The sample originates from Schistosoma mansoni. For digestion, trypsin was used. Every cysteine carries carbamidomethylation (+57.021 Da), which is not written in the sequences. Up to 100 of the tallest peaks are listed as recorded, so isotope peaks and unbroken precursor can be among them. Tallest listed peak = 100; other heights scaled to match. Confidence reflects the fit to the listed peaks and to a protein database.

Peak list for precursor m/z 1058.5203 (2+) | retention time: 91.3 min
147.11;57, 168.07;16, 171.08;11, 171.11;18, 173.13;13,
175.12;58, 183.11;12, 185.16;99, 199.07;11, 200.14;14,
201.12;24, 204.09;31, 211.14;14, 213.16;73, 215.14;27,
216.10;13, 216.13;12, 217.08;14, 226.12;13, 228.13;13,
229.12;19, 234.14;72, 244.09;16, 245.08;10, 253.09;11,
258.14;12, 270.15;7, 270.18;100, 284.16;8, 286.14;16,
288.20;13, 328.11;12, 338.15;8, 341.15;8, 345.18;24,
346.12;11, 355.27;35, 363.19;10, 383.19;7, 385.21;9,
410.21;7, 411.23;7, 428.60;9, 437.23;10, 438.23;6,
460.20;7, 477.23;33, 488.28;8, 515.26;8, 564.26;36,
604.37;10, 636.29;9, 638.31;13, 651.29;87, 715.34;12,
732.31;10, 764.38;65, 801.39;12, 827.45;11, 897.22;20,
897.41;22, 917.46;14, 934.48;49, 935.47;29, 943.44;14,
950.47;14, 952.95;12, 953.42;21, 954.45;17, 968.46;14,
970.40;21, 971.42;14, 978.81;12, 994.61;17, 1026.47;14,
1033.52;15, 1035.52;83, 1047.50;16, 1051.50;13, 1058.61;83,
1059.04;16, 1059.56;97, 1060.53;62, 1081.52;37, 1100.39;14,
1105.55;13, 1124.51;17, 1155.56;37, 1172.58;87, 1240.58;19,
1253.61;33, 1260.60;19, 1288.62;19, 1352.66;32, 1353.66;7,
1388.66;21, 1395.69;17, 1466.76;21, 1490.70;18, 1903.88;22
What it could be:
- LVGIDETTDHTGLLSSNESK (confidence 0.99)
Molecular formula: C88H146N24O36
Error: -3.4 ppm
Bonds covered: 13 of 19
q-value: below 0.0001
Protein match: DUF5736 domain-containing protein (A0A3Q0KQF3)
Taxon: Schistosoma mansoni
Measured neutral mass: 2115.026 Da
Order not fixed by the main ion series: L1-V2, I4-T7, T8-D9, G12-L13
Peak identities:
* 147.11 = y1
* 234.14 = y2
* 363.19 = y3
* 477.23 = y4
* 564.26 = y5
* 651.29 = y6
* 764.38 = y7
* 934.48 = y9
* 1035.52 = y10
* 1172.58 = y11
* 1388.66 = y13
* 1903.88 = y18
* 213.16 = b2
* 270.18 = b3
* 1081.52 = b10
* 1352.66 = b13
* 216.13 = y2-18
* 345.18 = y3-18
* 460.20 = y4-17
* 917.46 = y9-17
* 1155.56 = y11-17
* 943.44 = y18-18^2
* 185.16 = a2
* 171.11 = internal-GI
* 173.13 = internal-LS-28
* 183.11 = internal-LS-18
* 199.07 = internal-TD-18
* 201.12 = internal-LS
* 216.10 = internal-NE-28
* 217.08 = internal-TD
* 229.12 = internal-ID
* 244.09 = internal-NE
* 245.08 = internal-DE
* 253.09 = internal-DH
* 286.14 = internal-GID
* 328.11 = internal-DET-18
* 346.12 = internal-DET
* 385.21 = internal-VGID
* 1353.66 = b13 13C